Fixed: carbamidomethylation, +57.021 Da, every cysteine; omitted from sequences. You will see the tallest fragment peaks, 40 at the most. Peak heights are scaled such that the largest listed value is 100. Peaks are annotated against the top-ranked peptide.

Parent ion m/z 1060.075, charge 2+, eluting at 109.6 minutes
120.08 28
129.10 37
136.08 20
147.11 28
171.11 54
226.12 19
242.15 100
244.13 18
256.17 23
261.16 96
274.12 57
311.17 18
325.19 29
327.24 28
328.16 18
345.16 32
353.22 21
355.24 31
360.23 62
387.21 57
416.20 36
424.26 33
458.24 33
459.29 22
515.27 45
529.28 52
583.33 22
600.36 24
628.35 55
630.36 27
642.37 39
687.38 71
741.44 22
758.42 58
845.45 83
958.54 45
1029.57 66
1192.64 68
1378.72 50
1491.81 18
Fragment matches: 147.11 is y1 +K; 261.16 is y2 +N; 360.23 is y3 +V; 459.29 is y4 +V; 630.36 is y6 +GN; 687.38 is y7 +G; 758.42 is y8 +A; 845.45 is y9 +S; 958.54 is y10 +L; 1029.57 is y11 +A; 1192.64 is y12 +Y; 1378.72 is y13 +W; 1491.81 is y14 +L; 171.11 is b2 +VA; 242.15 is b3 +A; 355.24 is b4 +L; 515.27 is b5 +C; 628.35 is b6 +L; 741.44 is b7 +L; 129.10 is y1-H2O; 244.13 is y2-NH3; 327.24 is a4; 600.36 is a6; 256.17 is internal-AAL; 274.12 is internal-LC; 328.16 is internal-GGNV; 345.16 is internal-ALC; 387.21 is internal-LCL; 416.20 is internal-AALC; 458.24 is internal-ALCL; 136.08 is Y immonium
Match: VAALCLLWYALSAGGNVVNK
Assignment confidence: 0.99
Not ruled out: none
Chemical formula: C97H155N25O26S
Monoisotopic mass: 2118.1296 Da
Share of listed intensity explained: 84%
Backbone bonds with an ion: 17 of 19
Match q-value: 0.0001
Protein: Solute carrier family 35 member E1 (SLC35E1, Q96K37)
Position in protein: 30-49
Species: Homo sapiens
Measured neutral mass: 2118.135 Da
Order taken from the database: V1-A2, G15-N16

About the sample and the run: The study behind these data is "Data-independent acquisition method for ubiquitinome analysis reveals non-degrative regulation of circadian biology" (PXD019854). The sample derives from Homo sapiens. Peptides were generated by digestion with trypsin. How were the spectra acquired? On Q Exactive, using HCD.